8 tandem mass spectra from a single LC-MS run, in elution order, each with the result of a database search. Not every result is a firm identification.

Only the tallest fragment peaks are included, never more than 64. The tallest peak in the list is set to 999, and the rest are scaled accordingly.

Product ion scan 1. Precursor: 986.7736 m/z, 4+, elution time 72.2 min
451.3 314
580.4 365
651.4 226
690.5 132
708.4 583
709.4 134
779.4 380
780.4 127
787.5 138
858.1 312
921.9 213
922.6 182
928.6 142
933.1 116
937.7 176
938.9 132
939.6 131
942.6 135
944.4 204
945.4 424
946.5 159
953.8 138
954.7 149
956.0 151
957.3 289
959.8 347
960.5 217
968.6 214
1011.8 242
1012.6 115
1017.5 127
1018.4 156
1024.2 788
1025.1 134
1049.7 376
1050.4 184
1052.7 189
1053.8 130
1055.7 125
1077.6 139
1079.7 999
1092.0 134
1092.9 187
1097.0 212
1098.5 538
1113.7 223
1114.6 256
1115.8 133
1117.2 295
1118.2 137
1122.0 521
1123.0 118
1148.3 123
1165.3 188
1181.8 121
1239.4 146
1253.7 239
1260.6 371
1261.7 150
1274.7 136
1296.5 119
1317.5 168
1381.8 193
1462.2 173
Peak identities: b12^2 1024.2, y4 708.4, y5 779.4, b8 1260.6, y2 580.4, b11^2 959.8, y1 451.3, b7-NH3 1114.6, y3 651.4, b20^2 1381.8, b6 1018.4, b8 iso1 1261.7, y4 iso1 709.4, y5 iso1 780.4, y9 1181.8
Peptide candidates: {"(tmtpro)-EVELNELEPEK(tmtpro)QPM(ox)NAASGAAMSLAGAEK(tmtpro) picked at isotope +1": "moderate", "(tmtpro)-EVELNELEPEK(tmtpro)QPMNAASGAAM(ox)SLAGAEK(tmtpro) picked at isotope +1": "very low", "(tmtpro)-EVELNELEPEK(tmtpro)QP(ox)MNAASGAAMSLAGAEK(tmtpro) picked at isotope +1": "very low"}
Positional isomers that this scan does not fully resolve.
Source protein: Amino acid transporter heavy chain SLC3A2 (SLC3A2, P08195)

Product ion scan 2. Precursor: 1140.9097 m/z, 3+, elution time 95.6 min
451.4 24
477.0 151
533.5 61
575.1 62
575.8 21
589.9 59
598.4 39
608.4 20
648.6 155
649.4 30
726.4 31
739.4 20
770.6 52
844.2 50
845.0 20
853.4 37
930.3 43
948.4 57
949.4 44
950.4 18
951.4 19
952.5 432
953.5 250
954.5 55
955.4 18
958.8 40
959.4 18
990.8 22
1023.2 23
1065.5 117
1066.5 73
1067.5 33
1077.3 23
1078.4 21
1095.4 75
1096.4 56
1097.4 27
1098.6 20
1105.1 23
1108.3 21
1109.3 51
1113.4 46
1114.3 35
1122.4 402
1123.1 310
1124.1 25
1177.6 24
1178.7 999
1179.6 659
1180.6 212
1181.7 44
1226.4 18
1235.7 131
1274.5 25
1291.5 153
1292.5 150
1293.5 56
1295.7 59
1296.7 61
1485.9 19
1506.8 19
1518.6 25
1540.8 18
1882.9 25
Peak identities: b8 or y18^2 1178.7, y5 952.5, y17^2 1122.4, y5 iso1 953.5, y8^2 648.6, y5^2 or b6^2 477.0, b7 1065.5, b7 iso1 1066.5, y8 1295.7, y10^2 770.6, y2 598.4, b5 853.4, y3 726.4, y1 451.4, y15^2 1023.2, b3 608.4, b4 739.4
Peptide candidates: {"(tmtpro)-SSEMNVLIPTEGGDFN(deam)EFPVPEQFK(tmtpro)": "low", "(tmtpro)-SSEMN(deam)VLIPTEGGDFNEFPVPEQFK(tmtpro)": "very low", "(tmtpro)-SSEMNVLIPTEGGDFNEFPVPEQ(deam)FK(tmtpro)": "very low"}
Positional isomers that this scan does not fully resolve.

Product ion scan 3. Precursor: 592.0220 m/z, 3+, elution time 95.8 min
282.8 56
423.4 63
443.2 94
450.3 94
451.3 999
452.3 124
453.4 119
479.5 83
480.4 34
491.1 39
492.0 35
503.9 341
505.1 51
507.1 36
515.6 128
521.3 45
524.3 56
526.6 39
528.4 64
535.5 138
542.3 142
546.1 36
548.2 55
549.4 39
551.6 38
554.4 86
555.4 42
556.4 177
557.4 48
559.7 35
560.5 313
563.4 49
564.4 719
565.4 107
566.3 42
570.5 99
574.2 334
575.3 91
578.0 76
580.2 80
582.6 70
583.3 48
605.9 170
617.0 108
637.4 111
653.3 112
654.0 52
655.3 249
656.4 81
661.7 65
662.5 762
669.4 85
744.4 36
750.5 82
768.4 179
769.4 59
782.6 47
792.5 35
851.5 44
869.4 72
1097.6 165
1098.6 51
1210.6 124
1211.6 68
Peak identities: y1 451.3, b12^2 662.5, y2 564.4, y6^2 503.9, y7^2 560.5, b6 655.3, b7 768.4, b11^2 605.9, b10 1097.6, b5 542.3, b11 1210.6, y1 iso1 452.3, b12-H2O^2 653.3, b6-H2O 637.4, y8^2 617.0, y2 iso1 565.4, b4 443.2, b7-H2O 750.5, b6 iso1 656.4, b8 869.4, b11 iso1 1211.6, b7 iso1 769.4, b5-H2O 524.3, y2^2 282.8, b10 iso1 1098.6, b8-H2O 851.5, y4 792.5
Peptide candidates: {"ESPEVLLTLDILK(tmtpro)": "very high"}
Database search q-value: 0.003
Source protein: Cytoplasmic dynein 1 heavy chain 1 (DYNC1H1, Q14204)
Order taken from the database: E1-E4

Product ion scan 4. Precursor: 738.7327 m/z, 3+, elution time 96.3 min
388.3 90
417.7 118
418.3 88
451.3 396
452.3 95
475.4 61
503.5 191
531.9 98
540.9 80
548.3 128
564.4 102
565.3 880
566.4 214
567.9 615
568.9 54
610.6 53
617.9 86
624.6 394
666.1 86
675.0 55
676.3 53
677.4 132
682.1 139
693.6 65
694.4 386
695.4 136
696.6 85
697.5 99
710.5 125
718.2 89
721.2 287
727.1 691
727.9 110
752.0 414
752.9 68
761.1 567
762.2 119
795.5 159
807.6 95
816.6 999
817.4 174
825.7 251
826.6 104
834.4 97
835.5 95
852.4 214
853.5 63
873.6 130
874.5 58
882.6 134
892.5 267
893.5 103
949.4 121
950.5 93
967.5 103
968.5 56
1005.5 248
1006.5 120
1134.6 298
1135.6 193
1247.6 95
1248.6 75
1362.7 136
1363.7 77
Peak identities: b12-H2O^2 816.6, y2 565.3, y10^2 727.1, b7^2 567.9, b11^2 761.1, b11-H2O^2 752.0, y1 451.3, b8^2 624.6, y3 694.4, b7 1134.6, b5 892.5, b12^2 825.7, b6 1005.5, y2 iso1 566.4, y5 852.4, b7 iso1 1135.6, b6^2 503.5, y4 795.5, b9^2 682.1, y3 iso1 695.4, b9 1362.7, b13^2 882.6, b13-H2O^2 873.6, y2-NH3 548.3, b10^2 710.5, y6-H2O 949.4, b6 iso1 1006.5, y6 967.5, b5 iso1 893.5, y7-H2O^2 531.9, y5-H2O 834.4, b8 1247.6, y1 iso1 452.3, b1 418.3, y7^2 540.9, b9 iso1 1363.7, b8 iso1 1248.6, y5 iso1 853.5, y6 iso1 968.5, y3-H2O 676.3
Peptide candidates: {"(tmtpro)-LDN(deam)LMLELDGTENK(tmtpro)": "high"}
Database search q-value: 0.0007
Source protein: Gamma-enolase (ENO2, P09104)
Order taken from the database: D2-L4

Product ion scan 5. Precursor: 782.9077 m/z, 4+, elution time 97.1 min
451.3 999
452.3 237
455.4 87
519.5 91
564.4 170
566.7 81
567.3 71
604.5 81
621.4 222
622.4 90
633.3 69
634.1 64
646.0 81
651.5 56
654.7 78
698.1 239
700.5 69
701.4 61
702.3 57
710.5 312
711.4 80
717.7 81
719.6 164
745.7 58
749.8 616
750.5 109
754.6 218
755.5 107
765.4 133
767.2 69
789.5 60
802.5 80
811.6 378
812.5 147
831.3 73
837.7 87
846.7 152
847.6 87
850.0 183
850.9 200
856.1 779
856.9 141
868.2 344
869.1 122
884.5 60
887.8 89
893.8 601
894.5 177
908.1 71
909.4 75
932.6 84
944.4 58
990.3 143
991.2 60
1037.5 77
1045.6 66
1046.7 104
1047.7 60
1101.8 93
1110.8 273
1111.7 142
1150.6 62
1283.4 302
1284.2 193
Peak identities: y1 451.3, y4 749.8, b12^2 811.6, b13^2 868.2, b20^2 1283.4, b17^2 1110.8, y9^2 698.1, y1 iso1 452.3, y3 621.4, y10^2 754.6, y2 564.4, y12^2 846.7, y15^2 or b15^2 990.3, y16^2 1046.7, b17-H2O^2 1101.8, y3 iso1 622.4, y5^2 455.4, b14^2 932.6, y3-NH3 or b8^2 604.5, b12-H2O^2 802.5, b6 1037.5, y5 909.4, y8^2 633.3
Peptide candidates: {"(tmtpro)-WNTDN(deam)TLGTEIAIEDQIC(cam)QGLK(tmtpro)": "low", "(tmtpro)-WN(deam)TDNTLGTEIAIEDQIC(cam)QGLK(tmtpro)": "low"}
Positional isomers that this scan does not fully resolve.
Source protein: Non-selective voltage-gated ion channel VDAC2 (VDAC2, P45880)

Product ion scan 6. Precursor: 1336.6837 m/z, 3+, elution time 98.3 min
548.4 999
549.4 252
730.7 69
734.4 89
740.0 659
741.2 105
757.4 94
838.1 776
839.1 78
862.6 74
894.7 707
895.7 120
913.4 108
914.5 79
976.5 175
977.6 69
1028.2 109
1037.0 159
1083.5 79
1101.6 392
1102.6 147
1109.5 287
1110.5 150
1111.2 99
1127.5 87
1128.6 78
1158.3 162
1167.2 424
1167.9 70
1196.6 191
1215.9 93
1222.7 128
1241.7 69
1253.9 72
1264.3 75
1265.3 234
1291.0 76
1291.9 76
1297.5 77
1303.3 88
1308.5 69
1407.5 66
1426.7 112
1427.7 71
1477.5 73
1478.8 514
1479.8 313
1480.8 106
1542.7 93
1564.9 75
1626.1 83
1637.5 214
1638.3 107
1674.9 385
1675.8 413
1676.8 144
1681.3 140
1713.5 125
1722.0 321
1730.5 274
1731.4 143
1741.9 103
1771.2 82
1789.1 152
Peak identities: y2 548.4, y12^2 838.1, y13^2 894.7, y10^2 740.0, y10 1478.8, b19^2 1167.2, y12 iso1 1675.8, b18-H2O^2 1101.6, y12 1674.9, y10 iso1 1479.8, b29^2 1730.5, y2 iso1 549.4, b21^2 1265.3, b27^2 1637.5, b9 1196.6, y6 976.5, b19-H2O^2 1158.3, b17^2 1037.0, b28^2 1681.3, b11 1426.7, b17-H2O^2 1028.2, b14 1741.9, b4 757.4, b20^2 1215.9, y4 734.4, y27^2 1626.1, b8 1083.5, b10 1297.5, y20^2 1291.0, y5 862.6, b11 iso1 1427.7
Peptide candidates: {"(tmtpro)-YSSDPTGALTEDSIDDTFLPVPEYINQSVPK(tmtpro) picked at isotope +1": "high"}
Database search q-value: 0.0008
Source protein: Epidermal growth factor receptor (EGFR, P00533)
Order taken from the database: Y1-D4, P5-A8, D12-I14, D15-T17, P22-I25, P30-K31

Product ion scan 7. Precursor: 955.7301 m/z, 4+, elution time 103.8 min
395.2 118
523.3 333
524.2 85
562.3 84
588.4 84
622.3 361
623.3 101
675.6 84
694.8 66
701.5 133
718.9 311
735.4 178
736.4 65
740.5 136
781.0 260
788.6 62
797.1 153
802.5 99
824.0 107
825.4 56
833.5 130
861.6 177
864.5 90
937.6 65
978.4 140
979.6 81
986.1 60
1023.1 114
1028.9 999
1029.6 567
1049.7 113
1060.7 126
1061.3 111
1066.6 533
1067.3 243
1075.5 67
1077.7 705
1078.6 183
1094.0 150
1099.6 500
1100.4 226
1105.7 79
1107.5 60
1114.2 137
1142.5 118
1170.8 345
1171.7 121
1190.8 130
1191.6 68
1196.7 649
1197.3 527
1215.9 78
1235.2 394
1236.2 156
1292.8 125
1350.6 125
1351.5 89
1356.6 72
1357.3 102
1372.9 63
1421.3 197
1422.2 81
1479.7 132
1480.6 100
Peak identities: b14^2 1077.7, y17^2 or b16^2 1235.2, y5 622.3, y16^2 or b15^2 1170.8, y4 523.3, y16^3 781.0, b19^2 1421.3, y6 735.4, b13^2 861.6, y8 978.4, y15^2 1114.2, y12^2 or b11^2 740.5, b4 701.5, b11 or y12 1479.7, y13^2 833.5, y11 1350.6, b17^2 1292.8, y3 395.2, y14^2 1049.7, y5 iso1 623.3, b5 802.5, y7 864.5, y11 iso1 1351.5, y4 iso1 524.2, b3 588.4, y8 iso1 979.6, b18^2 1356.6, b8 1075.5, y6 iso1 736.4, y19^2 1372.9, y9 1107.5
Peptide candidates: {"(tmtpro)-LGLLTSDADC(cam)EIEK(tmtpro)WEDQENEIVQYGR picked at isotope +1": "moderate", "(tmtpro)-LGLLTSDADC(cam)EIEK(tmtpro)WEDQEN(deam)EIVQYGR": "very low", "(tmtpro)-LGLLTSDADC(cam)EIEK(tmtpro)WEDQ(deam)ENEIVQYGR": "very low"}
Source protein: Alpha-catulin (CTNNAL1, Q9UBT7)

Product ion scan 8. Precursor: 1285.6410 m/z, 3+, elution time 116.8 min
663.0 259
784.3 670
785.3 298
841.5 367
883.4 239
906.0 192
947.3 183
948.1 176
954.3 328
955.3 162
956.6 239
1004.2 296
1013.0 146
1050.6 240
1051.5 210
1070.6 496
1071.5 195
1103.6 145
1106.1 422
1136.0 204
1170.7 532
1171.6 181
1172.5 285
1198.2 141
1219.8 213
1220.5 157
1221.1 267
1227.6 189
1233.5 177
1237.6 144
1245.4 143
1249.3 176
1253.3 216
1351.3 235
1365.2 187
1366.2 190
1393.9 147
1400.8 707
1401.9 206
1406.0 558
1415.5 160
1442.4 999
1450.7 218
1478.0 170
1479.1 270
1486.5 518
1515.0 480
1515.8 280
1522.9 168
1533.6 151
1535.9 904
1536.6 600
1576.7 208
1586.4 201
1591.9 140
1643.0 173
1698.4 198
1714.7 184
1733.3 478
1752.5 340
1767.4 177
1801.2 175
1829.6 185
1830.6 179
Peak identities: b22^2 1535.9, y6 784.3, b15^2 1170.7, b21^2 1486.5, b13^2 1070.6, y13 1515.0, b14^2 1106.1, b9^2 841.5, y8 954.3, y6 iso1 785.3, b6^2 663.0, b11^2 956.6, y7 883.4, b20^2 1450.7, b23^2 1586.4, b10^2 906.0, y16 1829.6, y15 1714.7, y16 iso1 1830.6, b24-H2O^2 1643.0, y8 iso1 955.3, y12 1415.5, b16^2 1220.5, b12^2 1013.0
Peptide candidates: {"(tmtpro)-K(tmtpro)MDLIDLEDETIDAEVM(ox)NSLAVTMDDFR picked at isotope +1": "very high"}
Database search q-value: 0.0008
Source protein: Transitional endoplasmic reticulum ATPase (VCP, P55072)
Order taken from the database: K1-D6, L7-D9, M17-L20, M24-R28

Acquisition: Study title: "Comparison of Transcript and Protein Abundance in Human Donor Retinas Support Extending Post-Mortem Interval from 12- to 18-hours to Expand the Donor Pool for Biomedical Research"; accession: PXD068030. The sample derives from Homo sapiens. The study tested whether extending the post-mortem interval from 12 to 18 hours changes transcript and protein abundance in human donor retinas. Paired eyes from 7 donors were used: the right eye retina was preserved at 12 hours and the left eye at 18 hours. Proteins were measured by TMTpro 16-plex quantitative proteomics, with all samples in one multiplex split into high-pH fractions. The sample: material: retina (macular punch inferior to fovea); mixed in multiplex: post-mortem interval 12 h and 18 h, 7 donors; fraction: high pH fraction 24% acetonitrile. Protease used: trypsin. Recorded with CID fragmentation (instrument: Orbitrap Eclipse). Fragments were measured at unit resolution, so match them within 0.5 m/z.